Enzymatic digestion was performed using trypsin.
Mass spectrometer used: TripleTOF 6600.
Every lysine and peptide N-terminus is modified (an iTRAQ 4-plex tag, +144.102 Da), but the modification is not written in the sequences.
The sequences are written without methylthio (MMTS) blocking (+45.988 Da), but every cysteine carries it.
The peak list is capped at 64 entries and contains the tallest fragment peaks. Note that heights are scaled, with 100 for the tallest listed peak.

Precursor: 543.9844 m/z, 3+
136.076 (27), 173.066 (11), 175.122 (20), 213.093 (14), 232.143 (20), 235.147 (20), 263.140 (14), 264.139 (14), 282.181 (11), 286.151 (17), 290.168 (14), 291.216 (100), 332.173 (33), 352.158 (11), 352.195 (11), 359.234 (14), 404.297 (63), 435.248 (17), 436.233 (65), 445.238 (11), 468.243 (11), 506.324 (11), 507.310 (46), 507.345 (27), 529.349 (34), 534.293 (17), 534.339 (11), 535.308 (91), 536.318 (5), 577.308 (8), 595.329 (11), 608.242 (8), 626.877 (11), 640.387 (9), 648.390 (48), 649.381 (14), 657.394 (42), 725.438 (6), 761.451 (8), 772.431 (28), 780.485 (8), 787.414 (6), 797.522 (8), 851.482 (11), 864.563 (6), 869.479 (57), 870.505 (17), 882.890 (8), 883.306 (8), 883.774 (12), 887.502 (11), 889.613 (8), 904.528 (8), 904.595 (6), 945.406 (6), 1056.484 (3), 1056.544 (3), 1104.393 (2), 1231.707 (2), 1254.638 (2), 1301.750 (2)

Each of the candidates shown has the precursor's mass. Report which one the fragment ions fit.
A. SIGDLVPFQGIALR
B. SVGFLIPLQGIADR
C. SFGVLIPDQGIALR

Answer: C

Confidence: confident
Matched peaks:
- 175.122: y1
- 359.234: y3
- 529.349: y5
- 657.394: y6
- 772.431: y7
- 869.479: y8
- 435.248: y8++
- 232.143: b1
- 436.233: b3
- 535.308: b4
- 648.390: b5
- 640.387: y6-NH3
- 851.482: y8-H2O
- 507.310: a4